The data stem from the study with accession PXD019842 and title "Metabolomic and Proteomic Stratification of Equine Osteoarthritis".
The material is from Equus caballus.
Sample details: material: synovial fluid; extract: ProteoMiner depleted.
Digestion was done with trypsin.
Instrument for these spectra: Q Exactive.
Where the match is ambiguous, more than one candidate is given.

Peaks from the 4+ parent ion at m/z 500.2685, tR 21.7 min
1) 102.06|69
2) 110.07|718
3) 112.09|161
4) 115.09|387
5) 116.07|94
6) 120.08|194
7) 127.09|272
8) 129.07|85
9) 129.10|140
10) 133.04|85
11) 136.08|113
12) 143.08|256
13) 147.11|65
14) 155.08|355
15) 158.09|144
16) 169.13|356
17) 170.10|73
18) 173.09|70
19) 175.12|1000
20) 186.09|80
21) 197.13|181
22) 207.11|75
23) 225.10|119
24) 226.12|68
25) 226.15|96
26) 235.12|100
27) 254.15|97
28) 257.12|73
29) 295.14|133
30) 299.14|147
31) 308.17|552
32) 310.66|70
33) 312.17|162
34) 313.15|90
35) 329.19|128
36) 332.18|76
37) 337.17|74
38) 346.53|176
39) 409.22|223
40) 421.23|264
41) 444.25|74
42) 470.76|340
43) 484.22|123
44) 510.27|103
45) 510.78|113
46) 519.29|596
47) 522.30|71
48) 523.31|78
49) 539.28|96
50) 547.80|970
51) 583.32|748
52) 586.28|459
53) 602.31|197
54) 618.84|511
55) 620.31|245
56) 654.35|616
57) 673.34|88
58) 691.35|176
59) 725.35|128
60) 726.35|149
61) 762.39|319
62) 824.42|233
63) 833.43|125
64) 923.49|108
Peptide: VAHPNTAAAAGPVVRPC[Carbamidomethyl]PGR 0.99
Modified residues: carbamidomethylation on C17
Chemical formula: C85H140N30O24S
Precursor mass error: +3.6 ppm
Explained intensity: 84%
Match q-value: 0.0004
From protein: Alpha-2-HS-glycoprotein (AHSG, A0A5F5Q0V8)
Location: 338-357
Measured neutral mass: 1997.045 Da
What each peak is: imm. H (110.07); imm. R-NH3 (112.09); int AA-CO (115.09); int GP-CO (127.09); int AG (129.07); imm. C(cam) (133.04); int AA (143.08); int GP (155.08); y1-NH3 (158.09); int PV-CO (169.13); int TA (173.09); y1 (175.12); int PV (197.13); int AGP (226.12); int HP (235.12); int GPV (254.15); int PNT-H2O (295.14); b3 (308.17); b6++ (310.66); y3-NH3 (312.17); int PNT (313.15); y3 (329.19); b7-H2O++ (337.17); y9+++ (346.53); y7++ (421.23); y8++ (470.76); y9-NH3++ (510.78); y9++ (519.29); y10-NH3++ (539.28); y10++ (547.80); y11++ (583.32); y5 (586.28); b6-H2O (602.31); y12++ (618.84); b6 (620.31); y13++ (654.35); b7-H2O (673.34); b7 (691.35); y6-NH3 (725.35); b8 (762.39); y7-NH3 (824.42); b9 (833.43); y8-NH3 (923.49)